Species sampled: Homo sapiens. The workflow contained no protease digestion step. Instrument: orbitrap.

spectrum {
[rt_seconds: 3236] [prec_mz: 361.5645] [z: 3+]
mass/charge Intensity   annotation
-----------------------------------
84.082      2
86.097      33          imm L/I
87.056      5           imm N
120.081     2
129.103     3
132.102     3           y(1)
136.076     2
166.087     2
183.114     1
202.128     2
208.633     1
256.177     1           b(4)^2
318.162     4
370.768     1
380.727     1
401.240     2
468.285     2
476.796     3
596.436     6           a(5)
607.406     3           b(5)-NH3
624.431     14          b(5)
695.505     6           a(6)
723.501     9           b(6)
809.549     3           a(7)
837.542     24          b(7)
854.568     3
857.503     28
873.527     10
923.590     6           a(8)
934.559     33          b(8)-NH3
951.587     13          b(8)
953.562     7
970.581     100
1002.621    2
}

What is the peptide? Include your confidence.
RRVVLVNNI
Probability correct: 0.99
Next best: none

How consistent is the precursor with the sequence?
We calculate m/z 361.5646, so the error is -0.3 ppm.

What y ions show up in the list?
y1.

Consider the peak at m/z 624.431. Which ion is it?
Peak m/z 624.431 -> b(5): the first 5 residues (RRVVL), charge 1+.